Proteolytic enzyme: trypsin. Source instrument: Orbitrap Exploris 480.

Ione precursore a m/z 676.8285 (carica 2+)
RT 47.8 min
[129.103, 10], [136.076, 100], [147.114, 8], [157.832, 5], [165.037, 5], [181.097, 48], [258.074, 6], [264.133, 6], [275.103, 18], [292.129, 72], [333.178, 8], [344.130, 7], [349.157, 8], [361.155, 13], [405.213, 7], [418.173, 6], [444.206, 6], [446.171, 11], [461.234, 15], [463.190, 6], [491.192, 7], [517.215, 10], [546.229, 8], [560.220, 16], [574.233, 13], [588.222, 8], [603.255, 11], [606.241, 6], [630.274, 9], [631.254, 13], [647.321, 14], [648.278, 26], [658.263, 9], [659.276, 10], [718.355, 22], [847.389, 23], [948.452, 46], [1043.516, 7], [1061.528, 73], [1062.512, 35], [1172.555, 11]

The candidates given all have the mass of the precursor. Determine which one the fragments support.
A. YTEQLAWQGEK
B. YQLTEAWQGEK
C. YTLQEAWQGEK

Choose B, YQLTEAWQGEK. Matched b and y ions by option: 5 for A, 10 for B and 6 for C.

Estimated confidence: almost certain
Fragment assignments: Y immonium = 136.076, y9 = 1061.528, b2 = 292.129, y8 = 948.452, y7 = 847.389, y6 = 718.355, b2-NH3 = 275.103, y4 = 461.234, y5 = 647.321, y10-NH3 = 1172.555, y1-H2O = 129.103, y3 = 333.178, y1 = 147.114, y9-H2O = 1043.516, b3 = 405.213, a2 = 264.133, y4-NH3 = 444.206